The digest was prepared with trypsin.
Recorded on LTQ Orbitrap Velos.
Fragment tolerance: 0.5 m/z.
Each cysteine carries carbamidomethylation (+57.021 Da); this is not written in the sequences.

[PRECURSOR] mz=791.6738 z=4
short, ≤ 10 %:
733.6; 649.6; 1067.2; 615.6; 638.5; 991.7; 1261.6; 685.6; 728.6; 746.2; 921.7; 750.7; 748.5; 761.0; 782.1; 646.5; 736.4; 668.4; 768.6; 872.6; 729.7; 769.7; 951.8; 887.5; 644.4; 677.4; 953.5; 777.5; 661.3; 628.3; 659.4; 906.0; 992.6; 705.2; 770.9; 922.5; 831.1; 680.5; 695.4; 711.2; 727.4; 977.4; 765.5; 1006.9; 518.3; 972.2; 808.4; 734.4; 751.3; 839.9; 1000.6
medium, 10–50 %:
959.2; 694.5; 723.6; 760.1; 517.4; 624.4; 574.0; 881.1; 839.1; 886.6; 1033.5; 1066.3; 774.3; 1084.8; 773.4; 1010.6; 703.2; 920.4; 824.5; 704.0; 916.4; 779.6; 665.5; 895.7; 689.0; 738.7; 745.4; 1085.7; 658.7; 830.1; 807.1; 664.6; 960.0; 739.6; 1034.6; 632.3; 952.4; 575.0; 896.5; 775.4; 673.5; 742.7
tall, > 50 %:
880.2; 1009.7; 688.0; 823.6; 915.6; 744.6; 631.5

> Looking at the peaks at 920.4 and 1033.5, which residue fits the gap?
Spacing 113.1 -> leucine or isoleucine (L/I), residue mass 113.1.

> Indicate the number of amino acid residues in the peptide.
29 residues long.

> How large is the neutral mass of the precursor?
Neutral mass = 4 × (m/z − 1.00728) = 3162.666 Da.

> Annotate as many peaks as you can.
| m/z | ion |
|---|---|
| 649.6 | y5 |
| 777.5 | y6 |
| 1261.6 | y10 |
| 688.0 | y11++ |
| 744.6 | y12++ |
| 823.6 | y14++ |
| 880.2 | y15++ |
| 915.6 | y16++ |
| 959.2 | y17++ |
| 1009.7 | y18++ |
| 1066.3 | y19++ |
| 920.4 | b9 |
| 1033.5 | b10 |
| 517.4 | b10++ |
| 574.0 | b11++ |
| 624.4 | b12++ |
| 760.1 | b15++ |
| 839.1 | b17++ |
| 895.7 | b18++ |
| 631.5 | y10++ or y5-H2O |
| 694.5 | b7 or b14-H2O++ |
| 952.4 | y26+++ or b19++ |
| 1034.6 | b10 13C |

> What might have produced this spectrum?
{"GDHAESPLLLITSAIASILPEEEKQNFIK": 0.99}

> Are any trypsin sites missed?
Number missed: 1, directly after K24.

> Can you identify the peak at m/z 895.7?
The m/z 895.7 peak is b18++, meaning the first 18 residues (GDHAESPLLLITSAIASI), charge 2+.